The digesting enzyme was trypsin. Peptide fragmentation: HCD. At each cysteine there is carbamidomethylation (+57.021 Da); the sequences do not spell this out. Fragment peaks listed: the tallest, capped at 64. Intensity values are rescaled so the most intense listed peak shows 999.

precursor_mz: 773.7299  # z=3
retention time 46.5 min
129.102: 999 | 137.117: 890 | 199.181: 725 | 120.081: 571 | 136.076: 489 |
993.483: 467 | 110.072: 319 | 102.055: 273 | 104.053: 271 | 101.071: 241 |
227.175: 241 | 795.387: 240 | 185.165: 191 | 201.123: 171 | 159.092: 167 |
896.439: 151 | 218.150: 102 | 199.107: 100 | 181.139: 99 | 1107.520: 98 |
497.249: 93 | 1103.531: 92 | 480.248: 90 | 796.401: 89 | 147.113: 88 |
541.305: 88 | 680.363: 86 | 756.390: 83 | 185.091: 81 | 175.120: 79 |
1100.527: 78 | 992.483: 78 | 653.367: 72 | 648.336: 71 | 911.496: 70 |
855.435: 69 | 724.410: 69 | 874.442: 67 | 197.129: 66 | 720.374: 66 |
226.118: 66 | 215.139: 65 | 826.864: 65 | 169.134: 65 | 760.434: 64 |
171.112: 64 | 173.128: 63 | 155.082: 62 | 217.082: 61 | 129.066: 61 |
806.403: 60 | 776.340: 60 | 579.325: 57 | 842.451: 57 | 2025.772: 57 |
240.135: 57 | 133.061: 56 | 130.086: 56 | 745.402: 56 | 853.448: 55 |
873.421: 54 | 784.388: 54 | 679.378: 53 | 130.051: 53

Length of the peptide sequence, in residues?
The peptide is 22 residues long.

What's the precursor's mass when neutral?
That works out to 2318.168 Da: (m/z − 1.00728) × 3.

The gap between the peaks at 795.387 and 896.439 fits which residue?
The observed gap, 101.052, agrees with the residue mass of threonine (T), 101.048.

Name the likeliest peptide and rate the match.
LIGDAAKNQVAMNPTN[Deamidated]TVFDAK [0.99]

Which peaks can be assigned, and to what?
- 101.07: Imm-Q
- 104.05: Imm-M
- 120.08: Imm-F
- 129.10: y1-H2O
- 130.09: y1-NH3
- 147.11: y1
- 199.18: a2
- 201.12: y2-NH3
- 218.15: y2
- 227.18: b2
- 480.25: y4
- 497.25: y9²⁺
- 541.31: b6
- 680.36: y6
- 795.39: y7
- 896.44: y8
- 911.50: b9
- 993.48: y9
- 1103.53: y21²⁺
- 1107.52: y10

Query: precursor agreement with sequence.
The computed m/z is 773.7265; the error is therefore +4.4 ppm.

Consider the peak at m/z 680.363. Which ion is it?
m/z 680.363 is assigned as y6, that is, the last 6 residues (TVFDAK), charge 1+.